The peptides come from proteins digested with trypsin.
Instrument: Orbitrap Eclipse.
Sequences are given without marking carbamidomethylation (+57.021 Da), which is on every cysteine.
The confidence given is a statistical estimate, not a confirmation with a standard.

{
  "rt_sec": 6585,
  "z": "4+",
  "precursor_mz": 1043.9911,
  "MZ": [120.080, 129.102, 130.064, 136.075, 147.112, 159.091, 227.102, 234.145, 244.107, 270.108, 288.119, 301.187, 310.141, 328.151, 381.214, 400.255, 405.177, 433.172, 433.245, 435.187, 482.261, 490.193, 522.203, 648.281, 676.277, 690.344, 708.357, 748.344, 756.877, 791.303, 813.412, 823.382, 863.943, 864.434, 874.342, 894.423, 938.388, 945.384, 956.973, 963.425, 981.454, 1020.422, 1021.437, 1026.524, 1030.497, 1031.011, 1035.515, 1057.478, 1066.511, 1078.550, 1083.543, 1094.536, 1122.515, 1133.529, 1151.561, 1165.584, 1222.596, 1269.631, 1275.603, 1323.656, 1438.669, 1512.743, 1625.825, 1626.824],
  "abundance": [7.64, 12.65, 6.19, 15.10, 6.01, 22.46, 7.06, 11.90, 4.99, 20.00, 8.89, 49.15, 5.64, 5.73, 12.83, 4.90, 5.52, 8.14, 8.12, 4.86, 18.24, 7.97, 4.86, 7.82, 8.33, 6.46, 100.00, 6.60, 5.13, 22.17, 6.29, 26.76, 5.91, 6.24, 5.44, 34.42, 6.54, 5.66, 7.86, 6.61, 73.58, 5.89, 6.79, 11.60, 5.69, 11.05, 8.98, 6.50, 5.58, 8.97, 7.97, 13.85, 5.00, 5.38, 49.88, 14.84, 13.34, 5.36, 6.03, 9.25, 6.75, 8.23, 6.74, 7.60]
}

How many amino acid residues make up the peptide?
Residues: 39.

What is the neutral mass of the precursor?
Subtract 1.00728 from the m/z and multiply the result by 4: 4171.935 Da.

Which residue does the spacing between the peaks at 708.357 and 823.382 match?
Spacing 115.025 -> aspartate (D), residue mass 115.027.

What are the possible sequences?
VKYLGPFSGESPSYLTGEFPGDYGWDTAGLSADPETFSK, 99%

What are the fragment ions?
147.112 = y1 | 234.145 = y2 | 381.214 = y3 | 482.261 = y4 | 708.357 = y6 | 823.382 = y7 | 894.423 = y8 | 981.454 = y9 | 1094.536 = y10 | 1151.561 = y11 | 1222.596 = y12 | 1323.656 = y13 | 1438.669 = y14 | 1057.478 = y20++ | 1078.550 = b10 | 1165.584 = b11 | 1512.743 = b14 | 756.877 = b14++ | 1625.825 = b15 | 813.412 = b15++ | 863.943 = b16++ | 956.973 = b18++ | 1030.497 = b19++ | 129.102 = y1-H2O | 690.344 = y6-H2O | 227.102 = int PE | 244.107 = int GW | 270.108 = int PGD | 288.119 = int TGE | 310.141 = int PET-H2O | 328.151 = int PET | 433.172 = int PGDY | 435.187 = int SPSY | 490.193 = int PGDYG | 522.203 = int DYGW | 676.277 = int PGDYGW | 120.080 = immonium F | 136.075 = immonium Y | 159.091 = immonium W | 1626.824 = b15 isotope

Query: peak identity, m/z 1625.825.
The ion observed at m/z 1625.825 is b15. It represents the first 15 residues (VKYLGPFSGESPSYL), charge 1+.